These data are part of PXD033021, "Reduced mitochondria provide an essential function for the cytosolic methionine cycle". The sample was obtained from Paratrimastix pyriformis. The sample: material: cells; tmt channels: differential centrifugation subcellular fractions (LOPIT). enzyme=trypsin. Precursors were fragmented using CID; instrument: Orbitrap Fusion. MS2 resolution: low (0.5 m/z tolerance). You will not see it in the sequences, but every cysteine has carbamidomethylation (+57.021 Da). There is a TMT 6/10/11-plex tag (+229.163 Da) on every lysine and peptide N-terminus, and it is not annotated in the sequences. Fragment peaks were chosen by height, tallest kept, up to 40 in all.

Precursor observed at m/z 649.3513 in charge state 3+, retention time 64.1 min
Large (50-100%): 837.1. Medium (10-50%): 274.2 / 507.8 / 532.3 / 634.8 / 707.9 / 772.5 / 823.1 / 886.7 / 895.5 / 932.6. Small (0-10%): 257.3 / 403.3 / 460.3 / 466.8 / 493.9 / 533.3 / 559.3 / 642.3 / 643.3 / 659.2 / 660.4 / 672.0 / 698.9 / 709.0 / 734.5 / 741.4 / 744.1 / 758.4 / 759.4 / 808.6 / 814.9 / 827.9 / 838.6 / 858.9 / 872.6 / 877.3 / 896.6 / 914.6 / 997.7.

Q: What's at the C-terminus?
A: Arginine (R).

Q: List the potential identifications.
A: TEVTVVRPTSDEEVR, 99%

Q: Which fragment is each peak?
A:
- y2, 274.2
- y3, 403.3
- b2, 460.3
- b7^2, 507.8
- y4, 532.3
- y4+i, 533.3
- b3, 559.3
- y11-H2O^2, 634.8
- b4, 660.4
- b11-H2O^2, 698.9
- b11^2, 707.9
- y6, 734.5
- y13^2, 744.1
- b5, 759.4
- b12^2, 772.5
- y14^2, 808.6
- b13^2, 837.1
- b14^2, 886.7
- y8, 932.6
- b7-NH3, 997.7